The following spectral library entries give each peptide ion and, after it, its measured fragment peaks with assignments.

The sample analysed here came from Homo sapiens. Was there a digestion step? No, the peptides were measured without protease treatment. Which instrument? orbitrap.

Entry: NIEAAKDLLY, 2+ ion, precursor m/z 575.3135
84.045 2 imm(E-18)
84.082 16 imm(K-17)
86.097 85 imm(L/I)
88.040 7 imm(D)
102.056 3 imm(E)
110.072 2
119.050 1
120.082 2
129.103 16
132.102 19
136.076 21 imm(Y)
141.103 6
155.119 10
157.134 9
165.055 14
173.105 3
173.129 2
182.082 24 y1
183.114 13
185.129 3
185.166 1
199.182 3 internal LL-28
200.140 100 a2
201.088 1 internal EA
201.124 5 internal DL-28
211.109 2 b2-17
212.800 6
213.377 2
215.140 2 internal IE-28
226.121 2
227.176 2 internal LL
228.135 21 b2
229.119 4 internal DL
243.135 3 internal IE
245.187 8
272.125 2 internal EAA
295.167 5 y2
298.141 1
315.165 2 internal AKD
323.125 2
336.208 1
339.209 1
340.150 2 b3-17
342.204 4 internal DLL
346.653 1
357.173 7 b3
357.218 3
382.208 2
386.204 4 internal AAKD
392.750 1
400.217 2
410.245 1
413.200 1
418.747 2
425.278 2
428.209 2 b4
428.260 2
453.266 1
453.749 2
470.297 8 internal KDLL
481.283 2
487.254 5
497.234 6
498.297 2
499.293 8
513.344 2
515.251 6
541.336 5
547.333 2
582.328 5
584.379 3
594.365 1
600.334 10
610.319 7 b6-17
612.373 11
628.336 15
643.489 2
651.367 6 y5
671.414 2
681.395 12
692.301 5
695.413 4
699.404 26
713.419 5
722.412 3 y6
723.405 5
724.360 2 b7-18
741.414 12
742.375 10 b7
751.396 2
759.459 6
793.448 5 y7
794.478 3
805.388 4
812.487 10
827.474 2
855.457 10 b8
904.475 5 y8-18
918.462 3
922.489 10 y8
Chance of being right: 99%

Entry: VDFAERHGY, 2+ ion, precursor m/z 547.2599
60.045 2
70.066 11
72.049 2
72.082 100 imm(V)
74.061 2
84.045 6 imm(E-18)
84.081 16
86.097 43
87.056 2
88.040 3 imm(D)
101.071 3
102.056 5 imm(E)
109.102 6
110.072 27 imm(H)
111.093 3
112.088 3 imm(R-17)
115.088 2
116.070 1
118.087 5
120.081 67 imm(F)
127.087 1
129.103 19
136.076 23 imm(Y)
143.118 4
157.134 28
165.055 2
165.071 3
169.098 16
171.076 1
173.093 1
173.128 1
182.082 10 y1
183.113 4
183.149 3
185.129 9
187.109 20 a2
187.144 2
189.087 2
191.118 7 internal FA-28
193.098 4
195.088 3 internal HG
197.129 2
199.181 2
201.123 2
212.141 1
212.952 4
213.508 1
214.702 1
215.103 22 b2
219.114 2 internal FA
226.118 2
229.119 10
235.109 14 internal DF-28
239.104 6 y2
263.106 3 internal DF
266.162 5
269.128 1
272.160 1
307.165 3
321.160 2
326.146 2
335.675 1
340.187 2
349.675 2
357.189 2 internal AER
362.171 2 b3
376.164 9 y3
397.212 1
397.262 2
410.757 2
421.281 2
440.709 3
443.222 1
454.242 5
455.756 2
457.271 2
466.220 1
497.724 2 y8^2
498.227 3
504.257 2 internal FAER
510.272 2
528.847 1
532.265 4 y4
571.297 1
585.366 2
605.345 2
638.365 3
661.305 1 y5
664.390 2
704.410 1
705.468 2
716.340 4
732.323 1
732.344 8 y6
733.368 1
827.417 6
879.417 15 y7
880.403 1
995.448 1
1058.709 3
Chance of being right: 99%

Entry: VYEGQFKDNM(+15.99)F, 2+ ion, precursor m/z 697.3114
101.072 2 imm(Q)
110.072 3
120.081 16 imm(F)
129.103 12
136.076 90 imm(Y)
166.087 5 y1
169.061 3
186.088 6 internal GQ
213.387 2
235.145 100 a2
249.124 4 y2-64
263.140 39 b2
265.119 13 internal YE-28
276.171 8 internal FK
293.114 13 internal YE
297.120 9 internal EGQ-18
313.120 5 y2
315.131 7 internal EGQ
333.154 3
340.200 2
350.137 3 internal YEG
367.162 2
369.214 19
377.114 2 internal DNM(+15.99)
392.182 5 b3
416.196 2
441.209 3
444.188 2
448.220 2
462.199 2 internal EGQF
466.231 2
469.724 2
478.199 5
488.194 2
505.232 3
516.725 5
519.242 2
525.243 4
534.244 4
565.242 2
566.268 2
571.248 2
576.278 4
588.277 5
589.254 3
606.287 7 y5-64
615.778 6
616.265 2
652.278 4 y5-18
653.259 2 y5-17
656.797 2
665.309 4 precursor-64^2
670.289 14 y5
673.296 2
679.354 4
680.340 4
687.314 4
690.321 2
705.317 4
736.328 3
753.354 8 y6-64
756.332 2
773.359 4
800.330 3 y6-17
801.354 3
802.329 2
817.357 16 y6
819.362 6
820.329 2
837.359 5
864.393 2
867.373 2
884.381 5
899.406 2
902.405 4
921.412 5
927.411 2 y7-18
928.383 4 y7-17
938.440 11 y8-64
945.408 2 y7
948.389 2
949.426 2
966.406 5
967.425 3
982.422 2
984.431 2 y8-18
985.408 6 y8-17
1002.438 24 y8
1032.444 3
1049.476 5
1050.456 4
1064.462 2 b9-17
1067.481 9 y9-64
1081.499 6 b9
1096.451 2
1113.476 9 y9-18
1114.458 5 y9-17
1131.480 18 y9
1230.543 2 y10-64
1294.538 4 y10
Chance of being right: 99%

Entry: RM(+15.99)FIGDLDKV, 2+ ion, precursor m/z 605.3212
84.080 32 imm(K-17)
86.097 18 imm(L/I)
98.061 4
110.072 5
112.088 2 imm(R-17)
118.087 1 y1
120.081 4 imm(F)
122.027 3
124.023 1
126.055 6
129.022 2
129.103 100
130.066 2
130.087 2
133.087 2
136.076 5
147.113 4
157.109 1
157.134 3
159.092 3
167.118 3
179.995 2
187.108 24
189.113 2
195.026 4
195.113 6
197.022 8
198.125 1
199.181 1
201.124 2
209.093 4
212.140 3
226.119 27
229.119 3
229.155 5 y2-17
235.145 2
244.130 15
246.182 21 y2
262.141 1
264.135 8
268.654 3
286.139 2
288.101 2
320.074 4
322.070 21
333.155 2
333.204 4
339.203 2
361.210 5 y3
375.222 4
379.233 2
411.119 10
417.125 2
419.124 18
423.218 2 a3
451.210 2 b3
456.283 2 y4-18
472.304 2
474.293 3 y4
500.295 3
507.177 2
508.174 17
516.174 2
517.195 1
518.197 9
523.786 10
534.185 4
536.300 2
547.276 1 b4-17
555.309 2
555.787 11
557.319 2 b5-64
573.321 18 precursor-64^2
586.815 7
587.305 2
596.312 7 precursor-18^2
596.798 1
600.356 2
621.312 3
622.845 5
641.146 6
655.317 3
672.347 46 b6-64
736.345 38 b6
757.426 2
785.434 14 b7-64
819.241 3
828.472 3
835.248 4
849.434 12 b7
880.481 2
883.424 4
892.465 2
900.458 74 b8-64
917.485 4
946.470 1
964.460 29 b8
1028.552 3 b9-64
1127.607 23
1137.624 3
Chance of being right: 99%